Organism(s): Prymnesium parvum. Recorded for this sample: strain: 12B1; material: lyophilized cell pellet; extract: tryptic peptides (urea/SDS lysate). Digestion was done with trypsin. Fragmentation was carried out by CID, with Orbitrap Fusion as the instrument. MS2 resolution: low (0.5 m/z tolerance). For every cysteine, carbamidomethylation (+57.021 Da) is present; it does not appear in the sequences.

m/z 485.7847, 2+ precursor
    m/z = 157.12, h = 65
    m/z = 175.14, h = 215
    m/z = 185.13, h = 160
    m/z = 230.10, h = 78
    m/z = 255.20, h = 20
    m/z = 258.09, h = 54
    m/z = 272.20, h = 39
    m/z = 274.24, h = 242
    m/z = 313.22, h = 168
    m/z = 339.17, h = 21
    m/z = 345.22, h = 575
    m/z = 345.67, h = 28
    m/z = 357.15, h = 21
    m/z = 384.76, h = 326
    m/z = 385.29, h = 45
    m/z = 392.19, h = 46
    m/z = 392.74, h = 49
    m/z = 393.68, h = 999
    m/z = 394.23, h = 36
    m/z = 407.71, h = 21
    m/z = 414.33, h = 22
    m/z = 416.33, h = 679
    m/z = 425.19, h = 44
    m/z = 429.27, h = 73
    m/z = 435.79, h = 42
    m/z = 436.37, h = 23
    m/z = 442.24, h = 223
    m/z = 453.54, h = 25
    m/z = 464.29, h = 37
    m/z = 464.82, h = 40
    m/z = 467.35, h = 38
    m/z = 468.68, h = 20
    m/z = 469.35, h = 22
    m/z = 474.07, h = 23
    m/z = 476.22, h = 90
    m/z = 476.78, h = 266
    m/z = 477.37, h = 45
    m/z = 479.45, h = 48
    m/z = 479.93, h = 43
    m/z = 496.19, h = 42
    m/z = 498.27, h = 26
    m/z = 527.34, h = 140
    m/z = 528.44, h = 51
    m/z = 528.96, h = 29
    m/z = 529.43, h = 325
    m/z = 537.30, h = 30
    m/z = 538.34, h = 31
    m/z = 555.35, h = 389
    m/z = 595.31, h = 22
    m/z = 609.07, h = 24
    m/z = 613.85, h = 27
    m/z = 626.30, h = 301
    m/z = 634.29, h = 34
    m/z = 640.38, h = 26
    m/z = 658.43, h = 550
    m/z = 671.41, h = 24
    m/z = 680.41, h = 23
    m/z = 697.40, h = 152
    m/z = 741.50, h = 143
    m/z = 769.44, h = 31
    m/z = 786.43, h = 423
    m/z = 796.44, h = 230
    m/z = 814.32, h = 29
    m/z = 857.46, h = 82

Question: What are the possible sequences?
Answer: LAQELAAVR
Estimated probability: 99%
Close rivals: none close

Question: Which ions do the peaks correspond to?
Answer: y7^2+ at 393.68 | y4 at 416.33 | y3 at 345.22 | y6 at 658.43 | y7 at 786.43 | b5 at 555.35 | y5 at 529.43 | b6 at 626.30 | prec-H2O^2+ at 476.78 | y2 at 274.24 | b8 at 796.44 | b4 at 442.24 | y1 at 175.14 | b3 at 313.22 | b2 at 185.13 | b7 at 697.40 | a5 at 527.34 | y8 at 857.46 | y8^2+ at 429.27 | b4-NH3 at 425.19 | y7-NH3 at 769.44 | b5-NH3 at 538.34 | b5-H2O at 537.30 | y6-H2O at 640.38 | b7-NH3 at 680.41

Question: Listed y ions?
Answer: y1, y2, y3, y4, y5, y6, y7 and y8.

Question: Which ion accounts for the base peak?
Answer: It is y7^2+ at m/z 393.68: the last 7 residues (QELAAVR), charge 2+.

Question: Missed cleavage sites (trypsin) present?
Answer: No, none.

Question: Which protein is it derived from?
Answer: FAD-binding domain-containing protein (AB1Y20_014812, A0AB34IBZ7), residues 529 to 537.